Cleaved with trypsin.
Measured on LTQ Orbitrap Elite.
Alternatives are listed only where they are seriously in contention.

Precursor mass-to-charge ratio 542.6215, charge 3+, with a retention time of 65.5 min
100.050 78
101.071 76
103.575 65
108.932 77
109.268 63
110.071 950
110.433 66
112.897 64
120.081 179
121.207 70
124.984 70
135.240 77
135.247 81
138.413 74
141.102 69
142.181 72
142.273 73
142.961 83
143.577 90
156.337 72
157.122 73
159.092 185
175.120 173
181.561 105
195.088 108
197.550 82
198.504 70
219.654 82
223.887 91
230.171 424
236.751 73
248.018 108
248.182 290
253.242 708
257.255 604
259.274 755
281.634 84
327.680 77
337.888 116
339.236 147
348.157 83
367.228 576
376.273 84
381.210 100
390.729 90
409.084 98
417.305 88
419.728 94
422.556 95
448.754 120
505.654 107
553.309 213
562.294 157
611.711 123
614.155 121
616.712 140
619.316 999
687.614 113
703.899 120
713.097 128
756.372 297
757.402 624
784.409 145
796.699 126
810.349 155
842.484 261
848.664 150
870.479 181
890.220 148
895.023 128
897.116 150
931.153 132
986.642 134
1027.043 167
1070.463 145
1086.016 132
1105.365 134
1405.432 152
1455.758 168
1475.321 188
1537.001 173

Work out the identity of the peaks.
- y1 +R, 175.120
- y5, 562.294
- y6 +G, 619.316
- y7 +H, 756.372
- b1 +(+229.16)-H, 367.228
- b2 +W, 553.309
- b4 +FG, 757.402
- b5 +L, 870.479
- a1, 339.236
- a5, 842.484
- imm Q, 101.071
- imm H, 110.071
- imm F, 120.081
- imm W, 159.092
- tag ion, 230.171

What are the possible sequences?
(+229.16)-HWFGLHGQTTGR, high, 99%

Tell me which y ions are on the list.
y1, y5, y6 and y7.